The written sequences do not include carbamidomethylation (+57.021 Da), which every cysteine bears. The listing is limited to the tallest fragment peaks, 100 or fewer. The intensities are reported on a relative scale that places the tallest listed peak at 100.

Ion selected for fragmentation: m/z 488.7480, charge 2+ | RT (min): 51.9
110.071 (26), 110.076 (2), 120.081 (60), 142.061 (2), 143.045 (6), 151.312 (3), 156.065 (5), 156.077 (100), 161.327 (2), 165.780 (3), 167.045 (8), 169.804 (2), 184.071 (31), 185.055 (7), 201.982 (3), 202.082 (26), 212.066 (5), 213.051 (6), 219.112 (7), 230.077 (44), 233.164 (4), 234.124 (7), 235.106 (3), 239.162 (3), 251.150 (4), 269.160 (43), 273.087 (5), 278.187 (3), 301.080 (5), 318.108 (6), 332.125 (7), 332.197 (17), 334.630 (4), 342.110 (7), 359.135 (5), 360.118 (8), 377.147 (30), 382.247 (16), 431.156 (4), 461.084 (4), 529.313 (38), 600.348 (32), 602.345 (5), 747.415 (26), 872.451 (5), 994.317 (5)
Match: NDFAFILH (50%); alternatively NDFAFLLH (50%)
Precursor neutral mass: 975.481 Da
Interpreted peaks under the best match:
156.077  y1
120.081  imm F
230.077  b2
269.160  y2
529.313  y4
600.348  y5
377.147  b3
747.415  y6
202.082  a2
110.071  imm H
332.197  int(AFI)
382.247  y3
360.118  b3-NH3
219.112  int(FA)
213.051  b2-NH3
212.066  b2-H2O
359.135  b3-H2O
431.156  b4-NH3
251.150  y2-H2O

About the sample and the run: Origin (species): Homo sapiens. Fragmentation mode: HCD.